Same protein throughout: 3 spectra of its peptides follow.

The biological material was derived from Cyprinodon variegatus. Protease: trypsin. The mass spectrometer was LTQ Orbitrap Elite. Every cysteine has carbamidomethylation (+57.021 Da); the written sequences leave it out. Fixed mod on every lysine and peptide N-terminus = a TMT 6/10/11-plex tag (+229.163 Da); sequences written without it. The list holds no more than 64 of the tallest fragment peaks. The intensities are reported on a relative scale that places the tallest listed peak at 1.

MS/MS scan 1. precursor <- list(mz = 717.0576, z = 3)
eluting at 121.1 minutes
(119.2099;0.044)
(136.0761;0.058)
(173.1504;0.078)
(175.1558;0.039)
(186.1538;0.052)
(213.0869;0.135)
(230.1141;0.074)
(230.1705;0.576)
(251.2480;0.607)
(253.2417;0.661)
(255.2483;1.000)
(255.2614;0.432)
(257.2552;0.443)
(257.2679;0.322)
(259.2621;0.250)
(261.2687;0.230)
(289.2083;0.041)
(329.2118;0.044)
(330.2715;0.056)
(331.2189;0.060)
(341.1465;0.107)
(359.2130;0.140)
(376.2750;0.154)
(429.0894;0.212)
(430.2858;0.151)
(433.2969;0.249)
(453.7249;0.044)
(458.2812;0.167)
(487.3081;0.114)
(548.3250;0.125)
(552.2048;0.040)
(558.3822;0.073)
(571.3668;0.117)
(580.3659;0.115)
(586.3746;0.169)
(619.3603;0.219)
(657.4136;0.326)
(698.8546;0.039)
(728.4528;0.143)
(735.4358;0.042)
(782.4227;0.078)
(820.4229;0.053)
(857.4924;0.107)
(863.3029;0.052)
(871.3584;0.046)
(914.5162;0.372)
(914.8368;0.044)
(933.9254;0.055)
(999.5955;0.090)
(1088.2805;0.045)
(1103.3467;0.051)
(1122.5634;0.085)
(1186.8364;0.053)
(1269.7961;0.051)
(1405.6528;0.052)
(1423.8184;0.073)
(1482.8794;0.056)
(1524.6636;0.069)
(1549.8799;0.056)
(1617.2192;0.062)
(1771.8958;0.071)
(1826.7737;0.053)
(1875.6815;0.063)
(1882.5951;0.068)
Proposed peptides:
* SLGVAAEGLPDQYADGK	0.99
Labelled peaks: Y immonium (136.0761), whole tag (230.1705), a1 (289.2083), internal PDQ (341.1465), y1 (376.2750), b2 (430.2858), y2 (433.2969), b3 (487.3081), y3 (548.3250), a4 (558.3822), b4 (586.3746), y4 (619.3603), b5 (657.4136), b6 (728.4528), y5 (782.4227), b7 (857.4924), b8 (914.5162), y8 (1122.5634)

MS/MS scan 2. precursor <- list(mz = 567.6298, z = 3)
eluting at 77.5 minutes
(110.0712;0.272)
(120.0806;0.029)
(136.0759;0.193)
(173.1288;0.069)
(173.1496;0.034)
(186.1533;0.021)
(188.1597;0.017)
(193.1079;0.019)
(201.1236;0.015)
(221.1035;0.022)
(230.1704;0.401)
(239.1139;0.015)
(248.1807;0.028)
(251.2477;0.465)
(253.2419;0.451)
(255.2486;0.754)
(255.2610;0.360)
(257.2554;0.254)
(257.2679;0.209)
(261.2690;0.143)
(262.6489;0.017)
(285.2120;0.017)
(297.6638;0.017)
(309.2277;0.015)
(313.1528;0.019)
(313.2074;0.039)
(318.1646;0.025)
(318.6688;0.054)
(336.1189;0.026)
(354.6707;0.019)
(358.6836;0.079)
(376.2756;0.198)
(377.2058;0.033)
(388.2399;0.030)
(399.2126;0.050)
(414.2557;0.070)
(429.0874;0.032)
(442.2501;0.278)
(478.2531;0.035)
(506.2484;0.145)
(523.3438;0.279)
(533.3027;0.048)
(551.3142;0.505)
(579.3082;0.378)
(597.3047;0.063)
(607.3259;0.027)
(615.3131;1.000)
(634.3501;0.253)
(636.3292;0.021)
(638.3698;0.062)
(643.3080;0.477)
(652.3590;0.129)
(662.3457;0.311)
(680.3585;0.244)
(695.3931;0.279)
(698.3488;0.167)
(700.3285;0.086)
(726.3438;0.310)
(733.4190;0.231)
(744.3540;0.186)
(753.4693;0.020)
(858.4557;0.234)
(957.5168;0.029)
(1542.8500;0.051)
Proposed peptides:
* M[Oxidation]EHTVYGDFK	0.99
Labelled peaks: H immonium (110.0712), F immonium (120.0806), Y immonium (136.0759), whole tag (230.1704), b3-18^2+ (313.1528), internal YGD (336.1189), y1 (376.2756), b1 (377.2058), y8^3+ (399.2126), b2-64 (442.2501), a2 (478.2531), b2 (506.2484), y2 (523.3438), b3-64 (579.3082), a3 (615.3131), y3 (638.3698), b3 (643.3080), b4-64 (680.3585), y4 (695.3931), b4-18 (726.3438), b4 (744.3540), y5 (858.4557), y6 (957.5168)

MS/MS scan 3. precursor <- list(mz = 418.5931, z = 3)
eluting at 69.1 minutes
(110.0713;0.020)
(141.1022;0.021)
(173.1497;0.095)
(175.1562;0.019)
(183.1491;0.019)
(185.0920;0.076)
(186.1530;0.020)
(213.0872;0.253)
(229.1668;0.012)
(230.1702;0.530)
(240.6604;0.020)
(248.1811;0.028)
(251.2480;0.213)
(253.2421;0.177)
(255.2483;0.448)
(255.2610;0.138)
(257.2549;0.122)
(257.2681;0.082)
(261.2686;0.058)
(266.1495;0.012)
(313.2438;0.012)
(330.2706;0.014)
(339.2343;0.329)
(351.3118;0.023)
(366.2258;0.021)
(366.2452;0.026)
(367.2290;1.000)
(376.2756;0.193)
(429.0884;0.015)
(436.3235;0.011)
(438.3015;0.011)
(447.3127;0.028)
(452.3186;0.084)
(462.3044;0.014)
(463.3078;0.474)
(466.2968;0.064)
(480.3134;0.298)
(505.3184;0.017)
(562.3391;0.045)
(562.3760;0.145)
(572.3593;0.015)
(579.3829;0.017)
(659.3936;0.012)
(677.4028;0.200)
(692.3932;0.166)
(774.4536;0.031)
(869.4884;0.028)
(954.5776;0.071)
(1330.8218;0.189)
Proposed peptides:
* HLPDVSK	0.99
Labelled peaks: H immonium (110.0713), internal PD-28 (185.0920), internal PD (213.0872), whole tag (230.1702), b2^2+ (240.6604), a1 (339.2343), b1 (367.2290), y1 (376.2756), a2 (452.3186), b2-18 (462.3044), y2 (463.3078), b2 (480.3134), y3 (562.3760), y4-18 (659.3936), y4 (677.4028), b4 (692.3932), y5 (774.4536)

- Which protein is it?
  Glycine N-methyltransferase (A0A3Q2CRK8).

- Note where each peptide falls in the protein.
  SLGVAAEGLPDQYADGK (11-27), HLPDVSK (234-240), MEHTVYGDFK (265-274).

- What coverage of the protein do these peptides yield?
  The peptides cover 34 of the 295 residues, i.e. 12%.